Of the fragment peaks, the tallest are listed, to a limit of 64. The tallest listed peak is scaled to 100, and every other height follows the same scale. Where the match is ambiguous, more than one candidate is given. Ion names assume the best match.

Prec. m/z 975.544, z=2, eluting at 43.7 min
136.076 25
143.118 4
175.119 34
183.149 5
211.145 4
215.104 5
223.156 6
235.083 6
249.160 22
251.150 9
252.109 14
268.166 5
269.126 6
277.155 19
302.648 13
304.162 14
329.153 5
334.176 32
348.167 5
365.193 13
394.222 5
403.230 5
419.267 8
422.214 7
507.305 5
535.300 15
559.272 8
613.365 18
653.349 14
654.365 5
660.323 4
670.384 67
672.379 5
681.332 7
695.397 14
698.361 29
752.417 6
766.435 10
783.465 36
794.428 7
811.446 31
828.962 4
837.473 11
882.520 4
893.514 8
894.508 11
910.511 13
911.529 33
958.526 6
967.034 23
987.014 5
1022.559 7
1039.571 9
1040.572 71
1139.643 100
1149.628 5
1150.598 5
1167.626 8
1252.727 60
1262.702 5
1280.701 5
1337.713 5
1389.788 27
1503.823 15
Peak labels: 136.076: immonium Y | 175.119: y1+ | 183.149: internal-PL-CO | 211.145: internal-PL | 223.156: internal-HL-CO | 249.160: a2+ | 251.150: internal-HL | 252.109: internal-NH | 268.166: internal-LGP | 277.155: b2+ | 304.162: y2+ | 334.176: b3+ | 365.193: internal-LNH | 403.230: y3+ | 422.214: internal-GLNH | 613.365: y5+ | 670.384: y6+ | 681.332: b6-NH3+ | 695.397: y12++ | 698.361: b6+ | 752.417: y13++ | 766.435: y7-NH3+ | 783.465: y7+ | 794.428: b7-NH3+ | 811.446: b7+ | 828.962: y15-NH3++ | 837.473: y15++ | 882.520: a8+ | 893.514: y8-H2O+ | 894.508: y8-NH3+ | 910.511: b8+ | 911.529: y8+ | 967.034: precursor-NH3++ | 1022.559: y9-H2O+ | 1040.572: y9+ | 1139.643: y10+ | 1150.598: b10-NH3+ | 1167.626: b10+ | 1252.727: y11+ | 1262.702: b11-H2O+ | 1280.701: b11+ | 1337.713: b12+ | 1389.788: y12+ | 1503.823: y13+
Interpretation: YLGLNHLVEQLGPLVER (prob. 99%)
From protein: Delta-aminolevulinic acid dehydratase (EmuJ_000471300, A0A068XYG4) | Position in protein: 86-102 | Species: Echinococcus multilocularis | Order taken from the database: Y1-L2, P13-L14

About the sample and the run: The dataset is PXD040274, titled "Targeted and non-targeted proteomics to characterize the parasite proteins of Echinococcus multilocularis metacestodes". In terms of species, the sample is from Echinococcus multilocularis. The sample: material: metacestode vesicle tissue; method: nanoLC C18, Q Exactive, data-dependent label-free. The protease used was trypsin. The technique used to fragment the peptides was HCD.